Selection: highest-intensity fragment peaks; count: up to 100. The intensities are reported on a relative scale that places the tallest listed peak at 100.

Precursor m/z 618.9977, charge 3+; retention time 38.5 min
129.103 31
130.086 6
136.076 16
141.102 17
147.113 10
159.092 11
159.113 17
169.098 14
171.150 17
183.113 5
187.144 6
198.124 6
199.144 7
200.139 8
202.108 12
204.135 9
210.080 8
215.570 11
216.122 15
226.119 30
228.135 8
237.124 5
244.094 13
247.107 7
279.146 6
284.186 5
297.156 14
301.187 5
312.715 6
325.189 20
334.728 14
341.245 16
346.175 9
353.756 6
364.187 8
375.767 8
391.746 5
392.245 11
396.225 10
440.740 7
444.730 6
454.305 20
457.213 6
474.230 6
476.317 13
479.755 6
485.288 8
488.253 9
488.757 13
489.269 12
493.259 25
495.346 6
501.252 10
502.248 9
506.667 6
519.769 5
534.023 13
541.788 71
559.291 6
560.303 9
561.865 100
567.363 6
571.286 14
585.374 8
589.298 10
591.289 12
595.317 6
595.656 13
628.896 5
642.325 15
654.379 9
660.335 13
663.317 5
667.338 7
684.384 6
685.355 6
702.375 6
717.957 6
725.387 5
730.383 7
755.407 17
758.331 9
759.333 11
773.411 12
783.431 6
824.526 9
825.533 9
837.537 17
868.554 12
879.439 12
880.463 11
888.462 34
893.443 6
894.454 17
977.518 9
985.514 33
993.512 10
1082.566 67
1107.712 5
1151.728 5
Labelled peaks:
m/z 147.11: y1
m/z 663.32: y5
m/z 888.46: y7
m/z 444.73: y7(2+)
m/z 985.51: y8
m/z 493.26: y8(2+)
m/z 1082.57: y9
m/z 541.79: y9(2+)
m/z 730.38: y12(2+)
m/z 595.32: y15(3+)
m/z 169.10: b2
m/z 297.16: b3
m/z 396.23: b4
m/z 559.29: b5
m/z 660.34: b6
m/z 773.41: b7
m/z 725.39: b13(2+)
m/z 129.10: y1-H2O
m/z 130.09: y1-NH3
m/z 200.14: y2-H2O
m/z 279.15: b3-H2O
m/z 642.33: b6-H2O
m/z 755.41: b7-H2O
m/z 141.10: a2
m/z 325.19: int(PQV)
m/z 346.18: int(VYT-H2O)
m/z 364.19: int(VYT)
m/z 488.25: int(PQVY)
m/z 589.30: int(PQVYT)
m/z 136.08: immonium Y
m/z 595.66: y15(3+) isotope
Proposed peptide: APQVYTIPPPKEQM(cam)AK
P(correct): 45%
Could also be: APQVYTIPPPKE(cam)QMAK (30%)
The doubt is over which residue is modified.
Observed mass: 1853.971 Da

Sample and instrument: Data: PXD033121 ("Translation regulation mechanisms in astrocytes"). Sample: Mus musculus. Protease used: trypsin. Run on Q Exactive HF, fragmented with HCD.